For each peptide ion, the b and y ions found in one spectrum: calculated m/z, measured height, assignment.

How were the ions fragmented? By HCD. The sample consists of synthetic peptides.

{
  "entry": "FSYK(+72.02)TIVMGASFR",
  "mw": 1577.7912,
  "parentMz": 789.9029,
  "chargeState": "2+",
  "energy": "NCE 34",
  "m_z": [175.119, 235.108, 322.187, 398.171, 409.219, 480.257, 537.278, 598.287, 629.313, 668.318, 699.335, 767.387, 880.471, 981.519, 1181.635, 1344.698, 1431.730],
  "relInt": [22, 12, 4, 1, 6, 4, 34, 2, 1, 45, 2, 67, 51, 100, 29, 9, 3],
  "annotation": ["y1", "b2", "y2", "b3", "y3", "y4", "y5", "b4", "b11^2", "y6", "b5", "y7", "y8", "y9", "y10", "y11", "y12"]
}

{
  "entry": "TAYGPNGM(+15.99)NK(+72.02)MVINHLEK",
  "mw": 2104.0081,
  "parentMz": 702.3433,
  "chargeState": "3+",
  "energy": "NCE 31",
  "m_z": [147.113, 173.092, 276.155, 336.155, 389.239, 393.177, 426.751, 526.298, 604.273, 640.341, 661.294, 722.868, 751.379, 753.425, 808.400, 852.494, 856.927, 858.895, 885.437, 966.969, 1297.693, 1444.729],
  "relInt": [36, 100, 29, 14, 33, 9, 4, 31, 1, 37, 1, 1, 17, 35, 13, 21, 31, 2, 59, 15, 1, 1],
  "annotation": ["y1", "b2", "y2", "b3", "y3", "b4", "y7^2", "y4", "b6", "y5", "b7", "y11^2", "y12^2", "y6", "y13^2", "y7", "y14^2", "b15^2", "y15^2", "y16^2", "y10", "y11"]
}

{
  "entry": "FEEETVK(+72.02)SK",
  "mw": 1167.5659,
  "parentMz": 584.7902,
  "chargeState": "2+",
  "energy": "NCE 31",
  "m_z": [147.113, 234.145, 267.168, 277.118, 382.213, 406.161, 434.261, 468.221, 511.256, 511.737, 533.329, 535.203, 634.377, 735.320, 763.420, 892.462, 935.436, 1021.505],
  "relInt": [51, 28, 1, 84, 6, 18, 58, 1, 2, 1, 21, 1, 41, 2, 33, 100, 1, 31],
  "annotation": ["y1", "y2", "y4^2", "b2", "y6^2", "b3", "y3", "b7^2", "y8^2", "b8^2", "y4", "b4", "y5", "b6", "y6", "y7", "b7", "y8"]
}

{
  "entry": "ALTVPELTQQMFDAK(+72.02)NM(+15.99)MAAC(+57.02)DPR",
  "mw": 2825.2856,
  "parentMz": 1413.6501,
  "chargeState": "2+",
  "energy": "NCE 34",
  "m_z": [175.119, 185.128, 272.172, 286.176],
  "relInt": [15, 10, 100, 16],
  "annotation": ["y1", "b2", "y2", "b3"]
}

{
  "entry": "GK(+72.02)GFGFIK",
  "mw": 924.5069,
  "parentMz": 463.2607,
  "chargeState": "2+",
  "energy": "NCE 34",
  "m_z": [147.113, 258.145, 260.197, 315.166, 407.265, 434.750, 462.235, 464.287, 519.256, 611.355, 666.325, 668.377],
  "relInt": [25, 19, 32, 10, 7, 6, 1, 17, 2, 10, 1, 100],
  "annotation": ["y1", "b2", "y2", "b3", "y3", "y7^2", "b4", "y4", "b5", "y5", "b6", "y6"]
}

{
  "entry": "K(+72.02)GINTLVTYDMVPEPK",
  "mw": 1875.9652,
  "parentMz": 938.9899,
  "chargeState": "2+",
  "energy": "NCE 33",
  "m_z": [147.113, 244.166, 258.145, 371.229, 373.208, 470.261, 485.272, 569.329, 586.320, 699.404, 700.370, 798.472, 815.397, 817.411, 978.460, 1079.508, 1177.610, 1178.576, 1291.660, 1392.708, 1506.751, 1619.835, 1676.856],
  "relInt": [5, 92, 44, 50, 2, 100, 11, 9, 8, 4, 9, 2, 7, 1, 10, 29, 2, 27, 12, 8, 8, 1, 2],
  "annotation": ["y1", "y2", "b2", "b3", "y3", "y4", "b4", "y5", "b5", "b6", "y6", "b7", "y7", "b14^2", "y8", "y9", "b10", "y10", "y11", "y12", "y13", "y14", "y15"]
}

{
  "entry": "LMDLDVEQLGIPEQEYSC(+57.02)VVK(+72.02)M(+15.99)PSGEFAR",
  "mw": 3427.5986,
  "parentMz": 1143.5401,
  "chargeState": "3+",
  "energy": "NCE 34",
  "m_z": [175.119, 360.159, 393.224, 579.289, 588.270, 687.338, 763.373, 910.409, 1110.525, 1209.593, 1260.106],
  "relInt": [42, 14, 11, 6, 7, 11, 100, 21, 17, 16, 8],
  "annotation": ["y1", "b3", "y3", "y5", "b5", "b6", "y7", "y8", "y9", "y10", "b21^2"]
}

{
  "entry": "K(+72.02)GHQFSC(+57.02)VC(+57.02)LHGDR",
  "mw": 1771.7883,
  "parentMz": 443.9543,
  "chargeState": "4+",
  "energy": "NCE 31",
  "m_z": [175.119, 198.106, 242.617, 253.119, 258.145, 262.135, 290.146, 299.159, 335.669, 347.167, 395.204, 476.217, 484.226, 495.224, 508.724, 523.262, 552.240, 597.310, 670.331],
  "relInt": [100, 14, 26, 1, 13, 19, 7, 32, 16, 89, 66, 9, 88, 4, 2, 64, 1, 46, 14],
  "annotation": ["y1", "b3^2", "y4^2", "y6^3", "b2", "b4^2", "y2", "y5^2", "b5^2", "y3", "b3", "b11^3", "y4", "b12^3", "y8^2", "b4", "y9^2", "y5", "b5"]
}

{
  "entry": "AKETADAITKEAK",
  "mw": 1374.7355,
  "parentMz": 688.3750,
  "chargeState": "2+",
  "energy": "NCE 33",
  "m_z": [147.113, 200.139, 329.182, 475.287, 616.294, 687.331, 689.419, 800.415, 875.483, 946.520, 1158.600],
  "relInt": [11, 1, 2, 28, 4, 6, 2, 3, 80, 100, 1],
  "annotation": ["y1", "b2", "b3", "y4", "b6", "b7", "y6", "b8", "y8", "y9", "b11"]
}